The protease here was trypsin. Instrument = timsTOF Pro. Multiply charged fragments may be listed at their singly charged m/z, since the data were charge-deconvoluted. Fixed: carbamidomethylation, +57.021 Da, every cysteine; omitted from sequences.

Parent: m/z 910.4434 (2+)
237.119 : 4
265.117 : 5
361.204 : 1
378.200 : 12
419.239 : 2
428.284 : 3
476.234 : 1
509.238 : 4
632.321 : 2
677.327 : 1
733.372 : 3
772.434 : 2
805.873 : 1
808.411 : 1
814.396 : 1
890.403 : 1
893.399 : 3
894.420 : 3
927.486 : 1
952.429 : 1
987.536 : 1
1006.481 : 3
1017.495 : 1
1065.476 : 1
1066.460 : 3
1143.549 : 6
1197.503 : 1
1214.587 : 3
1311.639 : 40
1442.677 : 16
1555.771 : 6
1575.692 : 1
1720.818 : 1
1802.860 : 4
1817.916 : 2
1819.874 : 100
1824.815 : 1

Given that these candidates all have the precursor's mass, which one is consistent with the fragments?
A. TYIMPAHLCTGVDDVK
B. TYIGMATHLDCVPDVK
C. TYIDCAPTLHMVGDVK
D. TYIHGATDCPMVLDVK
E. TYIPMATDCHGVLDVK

TYIMPAHLCTGVDDVK, labeled A.

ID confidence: 99%
Fragment annotation:
precursor+: 1819.874
y(12)+: 1311.639
y(13)+: 1442.677
b(3)+: 378.200
y(10)+: 1143.549
y(14)+: 1555.771
b(2)+: 265.117
a(2)+: 237.119
b(4)+: 509.238
y(11)+: 1214.587
y(9)+: 1006.481
y(7)+: 733.372
y(8)+: 893.399
y(6)+: 632.321
internal-PAHL: 419.239
b(7)+: 814.396
y(3)+: 361.204
b(8)+: 927.486
y(4)+: 476.234
b(6)+: 677.327